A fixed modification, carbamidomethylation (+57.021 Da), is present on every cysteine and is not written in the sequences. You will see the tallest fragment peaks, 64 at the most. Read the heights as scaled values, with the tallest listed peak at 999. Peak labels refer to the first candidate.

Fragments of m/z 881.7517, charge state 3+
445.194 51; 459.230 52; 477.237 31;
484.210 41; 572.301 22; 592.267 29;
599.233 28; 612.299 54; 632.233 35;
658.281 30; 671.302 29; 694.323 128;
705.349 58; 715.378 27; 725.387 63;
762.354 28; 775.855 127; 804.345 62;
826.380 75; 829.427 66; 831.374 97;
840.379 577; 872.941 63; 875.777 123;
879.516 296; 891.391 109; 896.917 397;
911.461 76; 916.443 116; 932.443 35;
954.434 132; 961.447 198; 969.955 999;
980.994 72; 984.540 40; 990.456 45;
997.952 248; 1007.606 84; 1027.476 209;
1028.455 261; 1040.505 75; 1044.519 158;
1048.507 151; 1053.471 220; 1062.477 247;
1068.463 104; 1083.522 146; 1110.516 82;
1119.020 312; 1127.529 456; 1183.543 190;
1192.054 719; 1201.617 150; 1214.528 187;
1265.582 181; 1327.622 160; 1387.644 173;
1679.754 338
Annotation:
* 445.19 = internal-ESLD
* 459.23 = b4-H2O
* 477.24 = b4
* 572.30 = b5-H2O
* 612.30 = internal-PEEQK
* 705.35 = b6
* 715.38 = b12^2
* 725.39 = internal-PEEQKL
* 804.35 = y6
* 891.39 = y7
* 911.46 = b15-H2O^2
* 961.45 = y15-NH3^2
* 969.96 = y15^2
* 1027.48 = y16^2
* 1028.46 = y8
* 1119.02 = b18-H2O^2
* 1127.53 = y18^2
* 1183.54 = b19-H2O^2
* 1192.05 = y19^2
* 1214.53 = y9
* 1265.58 = y20^2
* 1327.62 = y10
Peptide: LFESLDPEEQKLWHSHDYEIQ 99%
Modified residues: none
Molecular formula: C120H171N29O39
Monoisotopic mass: 2642.2289 Da
Mass error: +1.7 ppm
Matched intensity: 48%
Bonds covered: 11 of 20
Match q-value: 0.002
Termini: one end was not made by the enzyme

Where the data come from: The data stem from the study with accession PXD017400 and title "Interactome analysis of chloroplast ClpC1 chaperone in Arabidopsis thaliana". Taxonomy: Arabidopsis thaliana. Conditions of this sample: material: rosette leaf, StrepTactin affinity eluate. Cleaved with trypsin. Acquired on Q Exactive.